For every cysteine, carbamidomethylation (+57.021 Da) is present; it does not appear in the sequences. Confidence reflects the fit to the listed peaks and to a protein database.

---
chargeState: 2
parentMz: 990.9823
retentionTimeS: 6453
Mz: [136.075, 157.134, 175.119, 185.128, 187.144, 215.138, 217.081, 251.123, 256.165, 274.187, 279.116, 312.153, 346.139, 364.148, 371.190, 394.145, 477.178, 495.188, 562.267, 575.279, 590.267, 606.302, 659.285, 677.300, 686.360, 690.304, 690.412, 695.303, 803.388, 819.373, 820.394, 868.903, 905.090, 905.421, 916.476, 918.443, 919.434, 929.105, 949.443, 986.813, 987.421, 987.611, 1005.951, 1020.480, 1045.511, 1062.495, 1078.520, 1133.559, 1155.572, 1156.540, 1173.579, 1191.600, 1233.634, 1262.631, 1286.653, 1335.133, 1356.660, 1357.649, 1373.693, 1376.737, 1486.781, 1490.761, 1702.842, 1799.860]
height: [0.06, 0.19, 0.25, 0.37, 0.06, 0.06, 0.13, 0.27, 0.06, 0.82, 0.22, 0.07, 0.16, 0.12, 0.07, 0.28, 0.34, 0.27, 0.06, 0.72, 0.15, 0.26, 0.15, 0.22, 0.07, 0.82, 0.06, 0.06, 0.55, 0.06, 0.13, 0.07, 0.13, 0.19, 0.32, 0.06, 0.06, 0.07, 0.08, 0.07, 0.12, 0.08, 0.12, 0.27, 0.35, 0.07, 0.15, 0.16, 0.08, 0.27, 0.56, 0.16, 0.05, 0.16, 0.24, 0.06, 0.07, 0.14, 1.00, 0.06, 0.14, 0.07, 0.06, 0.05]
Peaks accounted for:
  175.119 y_1
  274.187 y_2
  575.279 y_5
  690.304 y_6
  803.388 y_7
  916.476 y_8
  1045.511 y_9
  1173.579 y_10
  1286.653 y_11
  1373.693 y_12
  1486.781 y_13
  1702.842 y_15
  279.116 b_2
  394.145 b_3
  495.188 b_4
  695.303 b_6
  1155.572 y_10-H2O
  1156.540 y_10-NH3
  1356.660 y_12-NH3
  477.178 b_4-H2O
  590.267 b_5-H2O
  677.300 b_6-H2O
  918.443 b_8-H2O
  919.434 b_8-NH3
  251.123 a_2
  187.144 TI-CO internal
  215.138 TI internal
  217.081 DT internal
  346.139 FDT-H2O internal
  364.148 FDT internal
  371.190 IQE internal
Rank 1: MFDTISIQEILN(deam)GEDVR (99%)
Elemental formula: C85H137N21O31S; Calculated monoisotopic mass: 1979.9510 Da; Share of listed intensity explained: 69%; Bonds covered: 13 of 16; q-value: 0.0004; Protein match: Dynamin (GL50803_0014373, E2RU04); Protein positions: 386-402; Taxon: Giardia intestinalis; Observed mass: 1979.950 Da; Order not fixed by the main ion series: M1-F2, G13-D15

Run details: The biological source of the sample is Giardia lamblia ATCC 50803. Sample conditions: material: trophozoite cells; medium: TYI-S-33; strain: WB-C6; genotype: parental, metronidazole sensitive. Digestion of the proteins employed trypsin. Instrument and fragmentation method: Q Exactive Plus, HCD.